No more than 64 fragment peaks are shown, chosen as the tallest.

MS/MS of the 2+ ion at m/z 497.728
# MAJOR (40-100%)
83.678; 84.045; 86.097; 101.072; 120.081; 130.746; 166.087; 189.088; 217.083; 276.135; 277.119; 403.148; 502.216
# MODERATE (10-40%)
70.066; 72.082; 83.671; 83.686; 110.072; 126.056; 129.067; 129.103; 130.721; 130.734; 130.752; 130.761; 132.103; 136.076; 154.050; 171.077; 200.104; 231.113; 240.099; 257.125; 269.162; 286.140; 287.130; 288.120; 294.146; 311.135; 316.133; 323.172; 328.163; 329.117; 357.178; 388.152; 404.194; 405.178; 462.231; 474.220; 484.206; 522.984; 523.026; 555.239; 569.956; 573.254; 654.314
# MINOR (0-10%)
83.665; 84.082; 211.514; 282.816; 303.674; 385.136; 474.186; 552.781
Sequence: SEADVAQQF (confidence 0.99)
Modified residues: none
Calculated monoisotopic mass: 993.4403 Da
Bond coverage: 7 of 8
Protein: Gamma-tubulin complex component 3 (TUBGCP3, Q96CW5)
Protein positions: 24-32
Taxon: Homo sapiens
Order taken from the database: S1-E2
Fragment assignments:
72.082 → V immonium
84.045 → E-H2O immonium
101.072 → Q immonium
120.081 → F immonium
166.087 → y1+
189.088 → a2+
200.104 → internal-AQ
217.083 → b2+
257.125 → internal-QQ
276.135 → y2-H2O+
277.119 → y2-NH3+
286.140 → internal-ADV
288.120 → b3+
294.146 → y2+
328.163 → internal-AQQ
357.178 → internal-ADVA
385.136 → b4-H2O+
403.148 → b4+
404.194 → y3-H2O+
405.178 → y3-NH3+
474.220 → a5+
484.206 → b5-H2O+
502.216 → b5+
555.239 → b6-H2O+
573.254 → b6+

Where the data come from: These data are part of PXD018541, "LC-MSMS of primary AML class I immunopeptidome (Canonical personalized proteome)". The sample analysed here came from Homo sapiens. Recorded for this sample: material: xenograft tumor from NSG mouse; clinical group: acute myeloid leukemia; extract: MHC class I peptides. Digestion protocol: none (no protease). MS instrument: Q Exactive HF.